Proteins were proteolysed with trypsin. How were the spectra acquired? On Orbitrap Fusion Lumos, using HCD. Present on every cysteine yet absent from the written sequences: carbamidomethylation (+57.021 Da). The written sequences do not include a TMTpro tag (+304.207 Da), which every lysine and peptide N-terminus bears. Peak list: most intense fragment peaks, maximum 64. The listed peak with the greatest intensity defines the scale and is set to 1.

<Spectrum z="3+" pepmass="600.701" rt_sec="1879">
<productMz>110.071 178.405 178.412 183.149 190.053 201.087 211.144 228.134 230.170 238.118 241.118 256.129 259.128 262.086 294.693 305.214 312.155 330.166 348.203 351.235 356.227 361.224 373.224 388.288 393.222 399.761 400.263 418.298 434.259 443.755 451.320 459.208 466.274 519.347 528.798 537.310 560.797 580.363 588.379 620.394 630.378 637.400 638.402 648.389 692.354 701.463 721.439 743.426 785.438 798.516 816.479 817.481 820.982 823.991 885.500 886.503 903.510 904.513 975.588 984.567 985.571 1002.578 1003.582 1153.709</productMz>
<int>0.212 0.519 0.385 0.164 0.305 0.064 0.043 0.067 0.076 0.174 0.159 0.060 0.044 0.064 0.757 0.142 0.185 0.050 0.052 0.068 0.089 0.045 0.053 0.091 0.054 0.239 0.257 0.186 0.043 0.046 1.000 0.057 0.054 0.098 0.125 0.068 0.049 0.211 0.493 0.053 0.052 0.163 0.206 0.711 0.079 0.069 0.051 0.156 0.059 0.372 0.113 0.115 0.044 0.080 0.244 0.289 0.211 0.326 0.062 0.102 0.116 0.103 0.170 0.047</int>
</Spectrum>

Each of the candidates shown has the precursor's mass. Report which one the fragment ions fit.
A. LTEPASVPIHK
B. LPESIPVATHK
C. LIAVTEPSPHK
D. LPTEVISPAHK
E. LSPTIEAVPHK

A - LTEPASVPIHK. The b and y ions that match come to 13 for A, 4 for B, 4 for C, 4 for D and 6 for E.

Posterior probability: 0.99
Explained peaks: 110.071: Imm-H, 183.149: int(PI-28), 211.144: int(PI), 238.118: int(PAS-18), 256.129: int(PAS), 294.693: y2^2, 305.214: tag ion, 348.203: int(PIH), 351.235: y3^2, 399.761: y4^2, 418.298: b1, 451.320: y1, 519.347: b2, 588.379: y2, 620.394: a3, 630.378: b3-18, 648.389: b3, 701.463: y3, 798.516: y4, 816.479: b5, 817.481: b5 13C, 885.500: b6-18, 903.510: b6, 984.567: b7-18, 985.571: b7-18 13C, 1002.578: b7